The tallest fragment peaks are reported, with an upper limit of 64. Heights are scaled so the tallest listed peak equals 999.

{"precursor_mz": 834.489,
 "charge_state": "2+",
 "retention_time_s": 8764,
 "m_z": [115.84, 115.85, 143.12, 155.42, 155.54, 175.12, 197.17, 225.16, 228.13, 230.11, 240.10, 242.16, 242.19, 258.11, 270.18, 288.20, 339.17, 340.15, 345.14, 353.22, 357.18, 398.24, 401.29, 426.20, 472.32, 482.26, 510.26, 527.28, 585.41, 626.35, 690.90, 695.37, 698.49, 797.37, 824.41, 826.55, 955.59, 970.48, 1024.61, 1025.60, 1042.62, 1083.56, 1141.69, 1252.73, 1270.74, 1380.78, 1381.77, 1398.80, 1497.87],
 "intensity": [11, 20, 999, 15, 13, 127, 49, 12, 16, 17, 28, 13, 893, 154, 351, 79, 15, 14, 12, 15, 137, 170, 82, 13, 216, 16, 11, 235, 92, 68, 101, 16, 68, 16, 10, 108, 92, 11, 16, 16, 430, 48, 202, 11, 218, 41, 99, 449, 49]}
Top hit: [Carbamidomethyl]-IVQEVSEQLIALLR
Match confidence: 0.65
Interpreted peaks:
175.12 y1
288.20 y2
401.29 y3
472.32 y4
585.41 y5
698.49 y6
826.55 y7
955.59 y8
1042.62 y9
1141.69 y10
1270.74 y11
1398.80 y12
1497.87 y13
270.18 b2
398.24 b3
527.28 b4
626.35 b5
970.48 b8
1083.56 b9
1380.78 b12
1024.61 y9-H2O
1025.60 y9-NH3
1252.73 y11-H2O
1381.77 y12-NH3
690.90 y12-H2O++
510.26 b4-NH3
695.37 b6-H2O
824.41 b7-H2O
143.12 a1
242.19 a2
228.13 int. VQ
230.11 int. QE-CO
240.10 int. QE-H2O
258.11 int. QE
339.17 int. VQE-H2O
345.14 int. SEQ
357.18 int. VQE

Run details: Source species: Nematostella vectensis. The protein sample was treated with trypsin for digestion. Instrument used: Q Exactive. Fragmentation used: HCD.